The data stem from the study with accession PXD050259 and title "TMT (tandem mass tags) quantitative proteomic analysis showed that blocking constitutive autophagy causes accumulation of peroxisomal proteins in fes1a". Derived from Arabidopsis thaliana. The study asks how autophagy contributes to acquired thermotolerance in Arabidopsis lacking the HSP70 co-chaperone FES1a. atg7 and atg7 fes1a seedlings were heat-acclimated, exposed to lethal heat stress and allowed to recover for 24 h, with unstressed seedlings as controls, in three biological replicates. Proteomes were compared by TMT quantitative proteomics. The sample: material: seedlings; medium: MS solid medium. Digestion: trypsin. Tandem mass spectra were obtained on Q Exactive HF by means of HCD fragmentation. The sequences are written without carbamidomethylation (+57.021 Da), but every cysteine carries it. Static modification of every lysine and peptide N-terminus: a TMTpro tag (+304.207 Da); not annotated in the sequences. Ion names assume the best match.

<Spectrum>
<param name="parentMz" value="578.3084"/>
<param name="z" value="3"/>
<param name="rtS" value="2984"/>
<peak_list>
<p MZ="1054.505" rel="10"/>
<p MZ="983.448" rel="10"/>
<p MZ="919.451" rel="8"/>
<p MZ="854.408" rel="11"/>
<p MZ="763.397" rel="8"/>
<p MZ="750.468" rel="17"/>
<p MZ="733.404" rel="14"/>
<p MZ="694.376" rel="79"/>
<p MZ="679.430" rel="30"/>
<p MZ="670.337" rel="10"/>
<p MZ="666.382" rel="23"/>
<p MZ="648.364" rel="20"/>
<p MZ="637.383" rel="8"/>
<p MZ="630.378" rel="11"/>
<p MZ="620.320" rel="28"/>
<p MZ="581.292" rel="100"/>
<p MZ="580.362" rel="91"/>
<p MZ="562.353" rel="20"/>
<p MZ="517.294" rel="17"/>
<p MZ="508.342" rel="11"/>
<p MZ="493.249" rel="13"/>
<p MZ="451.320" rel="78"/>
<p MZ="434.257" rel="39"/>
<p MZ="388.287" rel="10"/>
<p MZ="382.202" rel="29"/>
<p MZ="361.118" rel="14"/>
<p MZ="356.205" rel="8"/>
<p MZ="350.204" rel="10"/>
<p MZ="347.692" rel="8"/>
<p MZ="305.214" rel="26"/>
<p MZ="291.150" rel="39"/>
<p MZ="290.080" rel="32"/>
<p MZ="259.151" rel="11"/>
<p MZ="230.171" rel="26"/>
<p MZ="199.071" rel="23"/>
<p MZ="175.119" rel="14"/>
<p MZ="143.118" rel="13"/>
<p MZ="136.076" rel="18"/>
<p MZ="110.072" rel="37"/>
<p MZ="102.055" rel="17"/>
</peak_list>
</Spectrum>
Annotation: 451.320 y1 +K, 580.362 y2 +E, 679.430 y3 +V, 750.468 y4 +A, 434.257 b1 +E, 581.292 b2 +M(ox), 694.376 b3 +I, 854.408 b4 +C, 983.448 b5 +E, 562.353 y2-H2O, 517.294 b2-CH4SO, 630.378 b3-CH4SO, 919.451 b5-CH4SO, 666.382 a3, 290.080 internal-CE, 361.118 internal-CEA, 102.055 imm E, 305.214 tag ion
Sequence: EM(ox)ICEAVEK, 99%
Mods: oxidation on M2; Theoretical neutral mass: 1731.9032 Da; Precursor mass error: +0.1 ppm; Cleavages seen: 8 of 8; Order taken from the database: none